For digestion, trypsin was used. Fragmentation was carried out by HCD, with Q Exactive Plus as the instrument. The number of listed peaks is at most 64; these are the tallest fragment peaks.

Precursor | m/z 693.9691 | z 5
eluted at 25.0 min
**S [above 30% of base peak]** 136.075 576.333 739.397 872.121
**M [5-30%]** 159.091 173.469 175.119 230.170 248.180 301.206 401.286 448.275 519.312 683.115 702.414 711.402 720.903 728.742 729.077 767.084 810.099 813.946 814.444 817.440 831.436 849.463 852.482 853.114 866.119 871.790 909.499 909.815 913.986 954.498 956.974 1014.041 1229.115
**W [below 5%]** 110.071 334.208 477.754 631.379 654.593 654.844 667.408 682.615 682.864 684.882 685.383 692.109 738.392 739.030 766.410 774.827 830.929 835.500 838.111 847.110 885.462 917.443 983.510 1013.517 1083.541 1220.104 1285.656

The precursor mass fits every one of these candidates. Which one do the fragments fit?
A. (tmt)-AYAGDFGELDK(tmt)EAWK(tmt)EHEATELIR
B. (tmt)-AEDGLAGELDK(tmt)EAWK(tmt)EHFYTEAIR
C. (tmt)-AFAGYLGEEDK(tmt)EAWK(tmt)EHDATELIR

C

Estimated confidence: 99%
Ion assignments:
* 110.071 = imm(H)
* 136.075 = imm(Y)
* 159.091 = imm(W)
* 175.119 = y(1)
* 230.170 = whole tag
* 301.206 = b(1)
* 401.286 = y(3)
* 448.275 = b(2)
* 477.754 = y(8)^2
* 519.312 = b(3)
* 576.333 = b(4)
* 631.379 = y(5)
* 685.383 = y(6)-NH3
* 702.414 = y(6)
* 711.402 = a(5)
* 720.903 = y(10)^2
* 728.742 = y(14)^3
* 729.077 = y(14)^3 isotope
* 739.397 = b(5)
* 767.084 = y(15)^3
* 810.099 = y(16)^3
* 813.946 = y(11)^2
* 814.444 = y(11)^2 isotope
* 817.440 = y(7)
* 838.111 = b(16)^3
* 849.463 = y(12)^2
* 852.482 = b(6)
* 853.114 = y(17)^3
* 872.121 = y(18)^3
* 909.499 = b(7)
* 909.815 = y(19)^3
* 913.986 = y(13)^2
* 954.498 = y(8)
* 1013.517 = b(14)^2
* 1083.541 = y(9)